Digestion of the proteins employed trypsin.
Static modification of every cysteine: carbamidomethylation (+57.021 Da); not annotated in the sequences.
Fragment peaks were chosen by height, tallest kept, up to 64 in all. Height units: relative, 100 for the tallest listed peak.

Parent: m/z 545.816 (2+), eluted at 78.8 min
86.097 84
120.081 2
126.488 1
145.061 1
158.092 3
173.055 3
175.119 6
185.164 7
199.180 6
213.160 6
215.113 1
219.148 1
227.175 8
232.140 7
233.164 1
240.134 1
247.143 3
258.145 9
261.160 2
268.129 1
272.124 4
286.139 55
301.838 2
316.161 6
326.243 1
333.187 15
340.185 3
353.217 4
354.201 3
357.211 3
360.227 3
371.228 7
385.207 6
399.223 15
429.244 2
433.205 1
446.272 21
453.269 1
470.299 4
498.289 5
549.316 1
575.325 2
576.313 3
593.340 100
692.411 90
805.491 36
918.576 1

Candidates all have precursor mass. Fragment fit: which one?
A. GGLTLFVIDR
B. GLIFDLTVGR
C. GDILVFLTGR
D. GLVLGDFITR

Answer: C (GDILVFLTGR).

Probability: 0.99
Peak annotations: 175.12 y1+ +R, 232.14 y2+ +G, 333.19 y3+ +T, 446.27 y4+ +L, 593.34 y5+ +F, 692.41 y6+ +V, 805.49 y7+ +L, 918.58 y8+ +I, 173.06 b2+ +GD, 286.14 b3+ +I, 399.22 b4+ +L, 498.29 b5+ +V, 158.09 y1-NH3+, 215.11 y2-NH3+, 316.16 y3-NH3+, 429.24 y4-NH3+, 575.33 y5-H2O+, 576.31 y5-NH3+, 268.13 b3-H2O+, 145.06 a2+, 258.15 a3+, 371.23 a4+, 470.30 a5+, 185.16 int LV-CO, 199.18 int IL-CO, 213.16 int LV, 219.15 int VF-CO, 227.18 int IL, 233.16 int FL-CO, 247.14 int VF, 261.16 int FL, 326.24 int ILV, 360.23 int LVF, 86.10 imm L/I, 120.08 imm F